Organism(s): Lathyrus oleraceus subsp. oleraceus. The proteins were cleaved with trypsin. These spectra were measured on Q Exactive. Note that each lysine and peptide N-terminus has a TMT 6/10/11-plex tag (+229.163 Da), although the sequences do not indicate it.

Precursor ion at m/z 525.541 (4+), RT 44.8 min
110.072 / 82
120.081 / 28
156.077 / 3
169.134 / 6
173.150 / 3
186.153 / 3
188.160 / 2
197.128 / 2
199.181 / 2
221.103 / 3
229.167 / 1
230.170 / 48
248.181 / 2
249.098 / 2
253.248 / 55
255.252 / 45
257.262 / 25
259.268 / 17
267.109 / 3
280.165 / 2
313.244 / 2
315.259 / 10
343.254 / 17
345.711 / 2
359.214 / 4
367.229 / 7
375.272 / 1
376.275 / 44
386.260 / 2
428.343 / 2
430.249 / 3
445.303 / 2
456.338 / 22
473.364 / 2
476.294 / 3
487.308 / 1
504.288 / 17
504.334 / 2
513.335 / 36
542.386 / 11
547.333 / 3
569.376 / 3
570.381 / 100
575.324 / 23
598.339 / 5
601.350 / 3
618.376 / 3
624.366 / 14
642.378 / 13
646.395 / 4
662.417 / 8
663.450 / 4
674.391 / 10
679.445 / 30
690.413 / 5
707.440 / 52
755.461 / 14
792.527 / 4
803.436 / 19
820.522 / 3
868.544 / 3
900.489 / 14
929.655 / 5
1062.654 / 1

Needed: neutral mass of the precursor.
With 1.00728 as the proton mass, (m/z − 1.00728) × 4 = 2098.135 Da.

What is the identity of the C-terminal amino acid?
Lysine (K)

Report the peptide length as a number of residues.
The peptide has 14 residues.

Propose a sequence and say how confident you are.
1. HHAVEPVTSFFNQK	0.99

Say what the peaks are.
110.07 [imm. H], 120.08 [imm. F], 230.17 [cleaved tag], 367.23 [b1], 376.28 [y1], 476.29 [a2], 487.31 [y2-NH3], 504.29 [b2], 504.33 [y2], 547.33 [a3], 575.32 [b3], 601.35 [y3-NH3], 618.38 [y3], 646.40 [a4], 674.39 [b4], 803.44 [b5], 900.49 [b6]
Probably co-isolated: ILNHLIEHK/3 at m/z 525.66, with 456.34 [b2], 513.34 [y2], 570.38 [b3], 642.38 [y3], 707.44 [b4], 755.46 [y4], 820.52 [b5], 868.54 [y5], 1062.65 [b7]